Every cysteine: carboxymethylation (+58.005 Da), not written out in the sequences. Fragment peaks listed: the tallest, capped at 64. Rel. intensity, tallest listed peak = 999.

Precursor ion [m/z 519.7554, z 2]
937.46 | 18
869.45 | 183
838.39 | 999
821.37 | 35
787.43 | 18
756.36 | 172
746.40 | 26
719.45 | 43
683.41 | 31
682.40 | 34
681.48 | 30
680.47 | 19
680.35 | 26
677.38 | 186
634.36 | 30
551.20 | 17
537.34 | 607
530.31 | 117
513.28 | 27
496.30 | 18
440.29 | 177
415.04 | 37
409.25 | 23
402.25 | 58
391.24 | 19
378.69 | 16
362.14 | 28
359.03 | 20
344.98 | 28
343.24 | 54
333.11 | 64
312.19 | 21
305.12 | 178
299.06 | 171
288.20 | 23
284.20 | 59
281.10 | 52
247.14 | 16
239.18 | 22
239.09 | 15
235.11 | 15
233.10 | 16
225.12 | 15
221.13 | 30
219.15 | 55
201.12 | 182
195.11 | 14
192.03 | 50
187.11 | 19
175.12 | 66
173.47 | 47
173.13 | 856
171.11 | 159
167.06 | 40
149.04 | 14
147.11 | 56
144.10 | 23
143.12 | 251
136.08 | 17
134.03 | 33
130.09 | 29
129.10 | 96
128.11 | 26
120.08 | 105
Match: TVCFQNLR
Match confidence: confident, 99%
Error: -0.2 ppm
Share of listed intensity explained: 46%
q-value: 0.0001
Protein's organism: Homo sapiens
Matched peaks:
937.46 | 18 (y7)
869.45 | 183 (?)
838.39 | 999 (y6)
821.37 | 35 (y6-17)
787.43 | 18 (?)
756.36 | 172 (?)
746.40 | 26 (?)
719.45 | 43 (?)
683.41 | 31 (?)
682.40 | 34 (?)
681.48 | 30 (?)
680.47 | 19 (?)
680.35 | 26 (?)
677.38 | 186 (y5)
634.36 | 30 (?)
551.20 | 17 (int(CFQN))
537.34 | 607 (?)
530.31 | 117 (y4)
513.28 | 27 (y4-17)
496.30 | 18 (?)
440.29 | 177 (?)
415.04 | 37 (?)
409.25 | 23 (?)
402.25 | 58 (y3)
391.24 | 19 (?)
378.69 | 16 (?)
362.14 | 28 (b3)
359.03 | 20 (?)
344.98 | 28 (?)
343.24 | 54 (?)
333.11 | 64 (?)
312.19 | 21 (?)
305.12 | 178 (?)
299.06 | 171 (?)
288.20 | 23 (y2)
284.20 | 59 (?)
281.10 | 52 (?)
247.14 | 16 (?)
239.18 | 22 (?)
239.09 | 15 (?)
235.11 | 15 (?)
233.10 | 16 (?)
225.12 | 15 (?)
221.13 | 30 (?)
219.15 | 55 (?)
201.12 | 182 (b2)
195.11 | 14 (?)
192.03 | 50 (?)
187.11 | 19 (?)
175.12 | 66 (y1)
173.47 | 47 (?)
173.13 | 856 (a2)
171.11 | 159 (?)
167.06 | 40 (?)
149.04 | 14 (?)
147.11 | 56 (?)
144.10 | 23 (?)
143.12 | 251 (?)
136.08 | 17 (?)
134.03 | 33 (?)
130.09 | 29 (?)
129.10 | 96 (?)
128.11 | 26 (?)
120.08 | 105 (immonium F)

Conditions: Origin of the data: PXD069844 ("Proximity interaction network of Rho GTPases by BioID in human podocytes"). Organism of origin: Homo sapiens. Sample details: material: immortalized podocytes, streptavidin pulldown; treatment: BioID bait Rac1; genotype: nucleotide-free mutant. The digestion used trypsin. Which instrument? Orbitrap Fusion.